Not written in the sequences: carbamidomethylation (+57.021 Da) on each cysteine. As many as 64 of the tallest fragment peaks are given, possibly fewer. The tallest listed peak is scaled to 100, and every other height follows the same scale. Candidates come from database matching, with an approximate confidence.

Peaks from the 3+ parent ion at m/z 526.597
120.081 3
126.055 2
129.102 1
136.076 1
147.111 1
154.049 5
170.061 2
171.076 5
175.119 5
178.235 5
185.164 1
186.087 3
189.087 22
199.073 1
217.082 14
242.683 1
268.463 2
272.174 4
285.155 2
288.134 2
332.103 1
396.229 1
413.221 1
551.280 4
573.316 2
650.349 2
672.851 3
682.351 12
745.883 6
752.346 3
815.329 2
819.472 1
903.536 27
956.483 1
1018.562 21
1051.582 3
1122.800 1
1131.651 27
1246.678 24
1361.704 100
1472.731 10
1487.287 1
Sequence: SEDDLDLSLASTRR
Assignment confidence: about even
Competing matches: SEDDLDLSIASTRR (about even)
Assigned peaks, assuming the first:
175.119	y1
903.536	y8
1018.562	y9
1131.651	y10
1246.678	y11
1361.704	y12
745.883	y13^2
217.082	b2
573.316	y5-NH3
1472.731	y13-H2O
199.073	b2-H2O
189.087	a2

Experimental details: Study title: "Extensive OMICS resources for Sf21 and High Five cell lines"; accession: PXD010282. The study's record names Spodoptera frugiperda and Trichoplusia ni. Sample conditions: strain: High Five; material: cells; extract: tryptic peptides, high pH reversed-phase prefractionated; method: MaxQuant Andromeda peak list, HCD FTMS. The peptides result from digestion with trypsin. Fragments with a clear isotope pattern were recalculated as singly charged ions.